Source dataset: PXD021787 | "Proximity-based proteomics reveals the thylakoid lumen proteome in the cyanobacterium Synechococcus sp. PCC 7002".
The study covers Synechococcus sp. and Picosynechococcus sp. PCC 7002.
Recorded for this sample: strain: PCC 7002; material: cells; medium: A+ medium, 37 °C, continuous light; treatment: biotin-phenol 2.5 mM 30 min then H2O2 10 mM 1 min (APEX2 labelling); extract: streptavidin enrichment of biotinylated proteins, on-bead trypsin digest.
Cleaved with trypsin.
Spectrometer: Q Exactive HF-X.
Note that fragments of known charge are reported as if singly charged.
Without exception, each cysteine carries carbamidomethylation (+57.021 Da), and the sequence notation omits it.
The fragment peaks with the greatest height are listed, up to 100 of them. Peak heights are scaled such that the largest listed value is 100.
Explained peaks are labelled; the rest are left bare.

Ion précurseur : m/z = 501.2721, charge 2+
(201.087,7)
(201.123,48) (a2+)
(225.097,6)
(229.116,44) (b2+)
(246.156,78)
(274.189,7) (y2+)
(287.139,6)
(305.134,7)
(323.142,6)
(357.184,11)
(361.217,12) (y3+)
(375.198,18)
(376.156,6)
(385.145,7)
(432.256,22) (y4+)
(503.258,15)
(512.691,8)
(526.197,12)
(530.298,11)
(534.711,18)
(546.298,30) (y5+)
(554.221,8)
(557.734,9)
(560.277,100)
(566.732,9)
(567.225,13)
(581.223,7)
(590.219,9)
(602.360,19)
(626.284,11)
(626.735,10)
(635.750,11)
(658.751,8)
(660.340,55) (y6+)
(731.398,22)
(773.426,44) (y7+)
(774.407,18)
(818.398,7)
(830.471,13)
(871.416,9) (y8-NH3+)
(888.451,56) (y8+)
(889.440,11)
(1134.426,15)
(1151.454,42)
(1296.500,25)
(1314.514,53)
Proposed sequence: IDLNNASVR
Estimated probability: 99%
Formula: C41H72N14O15
Calculated monoisotopic mass: 1000.5302 Da
Error: -0.5 ppm
Explained intensity: 34%
Cleavages seen: 7 of 8
Protein: Photosystem II extrinsic protein U (psbU, P74765)
Position in protein: 60-68